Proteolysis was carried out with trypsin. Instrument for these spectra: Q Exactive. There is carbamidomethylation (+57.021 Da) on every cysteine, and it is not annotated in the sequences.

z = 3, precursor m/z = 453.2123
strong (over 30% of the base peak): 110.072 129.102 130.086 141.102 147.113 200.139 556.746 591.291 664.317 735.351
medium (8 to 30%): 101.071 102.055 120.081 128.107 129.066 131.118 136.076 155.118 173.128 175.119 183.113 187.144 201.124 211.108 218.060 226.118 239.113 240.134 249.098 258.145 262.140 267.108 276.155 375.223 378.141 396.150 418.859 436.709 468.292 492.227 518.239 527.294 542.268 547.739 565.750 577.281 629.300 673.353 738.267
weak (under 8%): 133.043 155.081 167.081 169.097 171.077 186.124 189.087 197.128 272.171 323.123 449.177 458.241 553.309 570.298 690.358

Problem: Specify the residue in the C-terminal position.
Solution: Lysine, written K.

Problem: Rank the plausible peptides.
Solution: NIEEHASSDVEK
Match probability: 0.99
Also possible: none close

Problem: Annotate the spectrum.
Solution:
- 102.06: Imm-E
- 110.07: Imm-H
- 129.10: y1-H2O
- 130.09: y1-NH3
- 147.11: y1
- 200.14: a2
- 211.11: b2-NH3
- 258.15: y2-H2O
- 276.16: y2
- 375.22: y3
- 378.14: int(EEH-H2O)
- 396.15: int(EEH)
- 436.71: y8^2
- 492.23: y9-H2O^2
- 556.75: y10-H2O^2
- 565.75: y10^2
- 577.28: y5
- 664.32: y6
- 735.35: y7

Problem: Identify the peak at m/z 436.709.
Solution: m/z 436.709: y8^2, the last 8 residues (HASSDVEK), charge 2+.

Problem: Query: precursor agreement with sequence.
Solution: Calculated m/z: 453.2125; error: -0.5 ppm.

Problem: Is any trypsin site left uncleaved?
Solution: Zero.